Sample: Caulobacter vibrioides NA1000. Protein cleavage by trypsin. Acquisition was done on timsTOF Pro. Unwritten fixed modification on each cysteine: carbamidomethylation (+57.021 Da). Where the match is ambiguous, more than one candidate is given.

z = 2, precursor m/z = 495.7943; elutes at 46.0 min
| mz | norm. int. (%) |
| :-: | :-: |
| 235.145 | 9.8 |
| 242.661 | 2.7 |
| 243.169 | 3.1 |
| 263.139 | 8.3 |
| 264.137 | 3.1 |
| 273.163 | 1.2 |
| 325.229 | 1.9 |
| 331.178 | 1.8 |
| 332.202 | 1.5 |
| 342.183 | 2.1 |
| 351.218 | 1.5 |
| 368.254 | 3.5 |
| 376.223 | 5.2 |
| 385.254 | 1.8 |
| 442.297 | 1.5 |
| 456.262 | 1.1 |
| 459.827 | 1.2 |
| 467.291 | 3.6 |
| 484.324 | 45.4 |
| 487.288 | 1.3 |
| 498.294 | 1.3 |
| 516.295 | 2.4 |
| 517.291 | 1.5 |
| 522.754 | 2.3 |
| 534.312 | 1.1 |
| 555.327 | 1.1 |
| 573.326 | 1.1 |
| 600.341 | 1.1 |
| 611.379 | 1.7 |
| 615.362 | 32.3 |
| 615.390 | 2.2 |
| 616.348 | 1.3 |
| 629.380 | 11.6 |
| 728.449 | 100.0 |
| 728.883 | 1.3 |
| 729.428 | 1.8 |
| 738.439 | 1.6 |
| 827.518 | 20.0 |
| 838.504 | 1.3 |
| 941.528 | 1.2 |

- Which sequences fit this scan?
  YVLMPLRV (almost certain)

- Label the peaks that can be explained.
  484.324	y4
615.362	y5
728.449	y6
827.518	y7
263.139	b2
376.223	b3
235.145	a2
342.183	internal LMP

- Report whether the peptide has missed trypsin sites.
  The chain stayed uncut after R7, which makes 1.

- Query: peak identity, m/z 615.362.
  You are looking at y5 at m/z 615.362, which corresponds to the last 5 residues (MPLRV), charge 1+.

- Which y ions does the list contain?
  y4, y5, y6 and y7.

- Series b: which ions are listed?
  b2 and b3.